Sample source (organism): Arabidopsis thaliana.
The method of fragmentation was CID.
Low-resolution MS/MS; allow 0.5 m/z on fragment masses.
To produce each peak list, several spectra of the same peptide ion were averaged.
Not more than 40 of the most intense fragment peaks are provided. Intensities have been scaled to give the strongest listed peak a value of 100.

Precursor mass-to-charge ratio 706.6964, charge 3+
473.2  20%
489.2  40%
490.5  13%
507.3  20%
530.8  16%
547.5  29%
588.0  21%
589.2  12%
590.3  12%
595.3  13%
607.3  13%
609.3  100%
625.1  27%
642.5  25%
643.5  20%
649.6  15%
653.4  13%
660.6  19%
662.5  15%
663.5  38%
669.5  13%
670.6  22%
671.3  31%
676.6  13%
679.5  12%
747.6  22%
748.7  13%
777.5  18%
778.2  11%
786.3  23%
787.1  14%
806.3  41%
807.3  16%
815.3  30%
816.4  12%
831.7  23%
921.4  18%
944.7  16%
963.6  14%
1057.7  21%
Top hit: (+42.01)-AM(+15.99)EVTQLLIN(+0.98)AQSIDGTVR
Conf.: 45%
Other contenders: (+42.01)-AM(+15.99)EVTQLLINAQ(+0.98)SIDGTVR (confidence 40%)
Protein match: Importin subunit beta-1 (KPNB1, Q9FJD4)
Location: 2-20
Peak assignments for the leading candidate:
489.2  b4+
547.5  y5+
588.0  y11++
590.3  b5+
642.5  y6-H2O+
660.6  y6+
747.6  y7+
748.7  y7+ iso1
831.7  b7+
944.7  b8+
1057.7  b9+